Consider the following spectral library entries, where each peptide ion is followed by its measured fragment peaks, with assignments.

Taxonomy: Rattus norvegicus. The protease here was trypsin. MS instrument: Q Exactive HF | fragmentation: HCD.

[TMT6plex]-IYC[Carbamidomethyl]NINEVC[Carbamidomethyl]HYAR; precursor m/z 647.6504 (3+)
102.056 <6> imm. E
110.072 <32> imm. H
116.017 <14>
133.044 <21> imm. C(cam)
136.076 <16> imm. Y
173.093 <7>
175.119 <30> y1
216.971 <12>
216.990 <10>
217.008 <7>
226.083 <7> NE-H2O internal
230.170 <24> cleaved tag
244.094 <8> NE internal
246.157 <11> y2
248.182 <7>
273.642 <6> y4(2+)
275.081 <6> C[Carbamidomethyl]N internal
298.096 <7> C[Carbamidomethyl]H internal
304.312 <6>
322.684 <5>
333.680 <7>
335.149 <7>
343.256 <24> b1
345.193 <6>
353.660 <8> y5(2+)
376.276 <13>
409.220 <23> y3
415.161 <9>
433.170 <9>
463.309 <13>
506.319 <42> b2
523.347 <15>
546.278 <27> y4
560.275 <6>
568.784 <7>
575.340 <18>
576.392 <10>
615.367 <9>
638.349 <7> a3
654.822 <9>
666.352 <43> b3
679.372 <6>
706.309 <62> y5
711.365 <9>
752.398 <13> a4
762.464 <16>
780.393 <100> b4
805.377 <36> y6
815.363 <6>
865.461 <7>
893.474 <18> b5
916.410 <7> y7-H2O
934.426 <22> y7
936.410 <5>
959.560 <7>
1007.517 <9> b6
1008.515 <9> b6 iso1
1031.435 <10> y8-NH3
1048.468 <54> y8
1050.458 <6>
1059.435 <12>
1136.572 <8> b7
1137.556 <10>
1139.635 <6>
ID confidence: 0.99

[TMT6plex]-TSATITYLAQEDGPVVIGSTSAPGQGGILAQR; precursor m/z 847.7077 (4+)
101.072 <5> imm. Q
120.081 <6>
136.076 <45> imm. Y
169.133 <8> PV-CO internal
175.119 <7> y1
197.129 <6> PV internal
200.103 <7> AQ internal
230.171 <5> cleaved tag
254.150 <5> GPV internal
258.109 <6> QE internal
272.172 <7>
283.140 <6> PGQ internal
296.198 <5> PVV internal
303.177 <5> y2
329.146 <4> AQE internal
341.183 <5>
369.176 <4> DGPV internal
374.215 <8> y3
376.276 <10>
393.732 <35>
402.737 <13>
419.204 <11>
447.313 <6>
468.246 <7>
475.264 <36>
484.271 <8>
487.300 <9> y4
498.784 <27> y10(2+)
532.289 <13>
534.300 <4> y11(2+)
540.811 <14>
576.331 <8>
590.337 <12> b4
609.254 <5>
645.377 <5>
657.408 <5> y6
703.420 <17> b5
704.881 <7>
714.430 <14> y7
716.414 <4>
786.457 <25> b6-H2O
804.469 <30> b6
827.488 <4>
849.432 <8>
881.495 <7>
899.511 <9> y9
949.520 <12> b7-H2O
967.530 <32> b7
979.544 <4>
980.555 <7>
981.537 <4>
984.541 <7>
996.561 <100> y10
1051.596 <12>
1067.599 <13> y11
1080.615 <21> b8
1151.654 <17> b9
1154.633 <14> y12
1164.690 <6>
1255.678 <4> y13
1342.718 <4> y14
1399.727 <17> y15
1512.815 <9> y16
1580.803 <4> b13
ID confidence: 0.99

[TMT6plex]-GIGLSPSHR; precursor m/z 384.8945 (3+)
102.056 <5>
110.072 <100> imm. H
110.081 <4>
112.088 <7> imm. R-NH3
116.071 <4>
120.081 <5>
136.076 <6>
157.097 <5> SP-CO internal
158.093 <6> y1-NH3
159.092 <6>
169.134 <5>
173.093 <6>
175.119 <49> y1
185.093 <4> SP internal
218.271 <3>
218.385 <4>
218.407 <14>
218.429 <4>
226.663 <27>
230.171 <31> cleaved tag
240.661 <27>
248.635 <16> y4(2+)
273.214 <3>
287.192 <5> b1
288.203 <5>
292.151 <6> y5(2+)
312.178 <7> y2
315.258 <13>
329.194 <27>
329.237 <4>
340.703 <3>
343.255 <39>
345.198 <7>
359.241 <18>
372.282 <6> a2
376.278 <14>
398.214 <3>
399.209 <19> y3
400.277 <23> b2
413.300 <3>
417.265 <5>
430.288 <4>
452.319 <5>
457.299 <60> b3
458.289 <22>
460.934 <3>
474.268 <24>
480.315 <26>
496.263 <47> y4
497.337 <3>
505.320 <4>
516.333 <5>
538.341 <3>
542.387 <14> a4
570.382 <29> b4
571.372 <21>
583.293 <11> y5
585.301 <7>
603.308 <18>
612.379 <4>
613.388 <6>
639.400 <4> b5-H2O
657.411 <5> b5
674.348 <15>
ID confidence: 0.99